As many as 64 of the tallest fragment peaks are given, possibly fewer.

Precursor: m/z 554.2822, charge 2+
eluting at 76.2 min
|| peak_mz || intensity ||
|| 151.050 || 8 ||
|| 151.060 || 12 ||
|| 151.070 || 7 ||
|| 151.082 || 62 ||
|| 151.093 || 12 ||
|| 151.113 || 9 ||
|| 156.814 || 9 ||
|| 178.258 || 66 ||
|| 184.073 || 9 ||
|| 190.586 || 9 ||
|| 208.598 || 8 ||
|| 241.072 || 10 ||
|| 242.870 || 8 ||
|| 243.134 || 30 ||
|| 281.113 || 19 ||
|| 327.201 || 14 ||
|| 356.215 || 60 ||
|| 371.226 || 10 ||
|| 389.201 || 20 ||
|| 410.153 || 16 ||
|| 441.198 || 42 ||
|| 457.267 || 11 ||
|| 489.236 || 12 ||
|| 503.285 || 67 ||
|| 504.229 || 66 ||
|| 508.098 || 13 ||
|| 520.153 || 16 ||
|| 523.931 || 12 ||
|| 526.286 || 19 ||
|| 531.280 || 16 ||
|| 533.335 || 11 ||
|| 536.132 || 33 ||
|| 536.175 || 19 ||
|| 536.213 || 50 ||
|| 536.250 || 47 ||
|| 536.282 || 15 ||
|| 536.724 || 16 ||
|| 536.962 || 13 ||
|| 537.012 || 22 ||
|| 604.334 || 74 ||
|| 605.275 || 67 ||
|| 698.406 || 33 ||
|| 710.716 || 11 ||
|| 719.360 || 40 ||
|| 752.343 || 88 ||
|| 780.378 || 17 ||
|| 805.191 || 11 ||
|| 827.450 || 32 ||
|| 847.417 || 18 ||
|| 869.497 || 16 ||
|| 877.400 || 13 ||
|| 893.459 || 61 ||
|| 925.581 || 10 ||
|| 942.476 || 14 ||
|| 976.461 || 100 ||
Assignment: IEIFTDQEI 99%
PTMs: none; Elemental formula: C50H78N10O18; Theoretical neutral mass: 1106.5496 Da; Error: +0.3 ppm; Explained intensity: 42%; Bonds covered: 7 of 8; Measured neutral mass: 1106.550 Da; Residues whose order the peaks leave open: I1-E2
Peaks accounted for:
- 243.134: b2
- 356.215: b3
- 389.201: y3
- 503.285: b4
- 504.229: y4
- 604.334: b5
- 605.275: y5
- 719.360: b6
- 752.343: y6
- 847.417: b7
- 976.461: b8

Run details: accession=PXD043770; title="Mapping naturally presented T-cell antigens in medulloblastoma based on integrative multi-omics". Sample organism: Homo sapiens. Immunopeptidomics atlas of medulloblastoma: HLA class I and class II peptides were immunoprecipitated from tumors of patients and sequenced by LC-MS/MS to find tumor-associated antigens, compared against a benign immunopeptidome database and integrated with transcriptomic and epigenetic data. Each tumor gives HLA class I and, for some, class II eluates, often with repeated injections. Sample details: material: brain tumor tissue; clinical group: medulloblastoma; extract: HLA class I immunoprecipitation (W6/32). The peptides were measured without protease digestion. The instrument in this experiment was Orbitrap Fusion Lumos; ions were fragmented by CID.